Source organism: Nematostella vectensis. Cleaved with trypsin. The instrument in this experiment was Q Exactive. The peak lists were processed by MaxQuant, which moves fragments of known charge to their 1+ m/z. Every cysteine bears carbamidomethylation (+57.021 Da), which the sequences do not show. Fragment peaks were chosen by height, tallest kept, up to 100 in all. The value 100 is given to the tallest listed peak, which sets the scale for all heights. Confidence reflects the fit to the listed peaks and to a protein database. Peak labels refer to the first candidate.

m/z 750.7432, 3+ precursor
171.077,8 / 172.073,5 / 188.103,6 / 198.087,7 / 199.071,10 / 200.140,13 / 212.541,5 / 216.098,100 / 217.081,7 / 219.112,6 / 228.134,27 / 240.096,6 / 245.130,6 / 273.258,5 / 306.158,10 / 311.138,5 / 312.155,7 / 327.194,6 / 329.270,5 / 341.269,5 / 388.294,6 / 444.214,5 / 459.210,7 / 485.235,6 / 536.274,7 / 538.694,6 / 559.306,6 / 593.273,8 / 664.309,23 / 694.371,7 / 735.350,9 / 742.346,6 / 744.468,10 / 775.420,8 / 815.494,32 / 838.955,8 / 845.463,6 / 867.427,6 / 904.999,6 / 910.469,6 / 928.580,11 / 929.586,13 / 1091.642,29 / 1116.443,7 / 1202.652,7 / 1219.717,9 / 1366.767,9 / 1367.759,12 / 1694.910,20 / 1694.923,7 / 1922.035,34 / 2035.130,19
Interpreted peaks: 388.29 [y3] | 744.47 [y6] | 815.49 [y7] | 928.58 [y8] | 1091.64 [y9] | 1219.72 [y10] | 1366.77 [y11] | 1694.91 [y14] | 1922.04 [y16] | 2035.13 [y17] | 216.10 [b2] | 838.96 [y14-H2O++] | 198.09 [b2-H2O] | 199.07 [b2-NH3] | 312.16 [b3-NH3] | 867.43 [b8-NH3] | 188.10 [a2] | 200.14 [internal-NI-CO] | 219.11 [internal-AF] | 228.13 [internal-NI] | 485.24 [internal-NIEQ]
Rank 1: TNINIEQAFQYLAQDILKK
Confidence: secure
PTMs: none; Monoisotopic mass: 2249.2056 Da; Error: +1.0 ppm; Matched intensity: 62%; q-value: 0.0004; Organism: Nematostella vectensis; Observed mass: 2249.208 Da; Order taken from the database: T1-N2, N4-I5, E6-A8, Q14-I16, L17-K19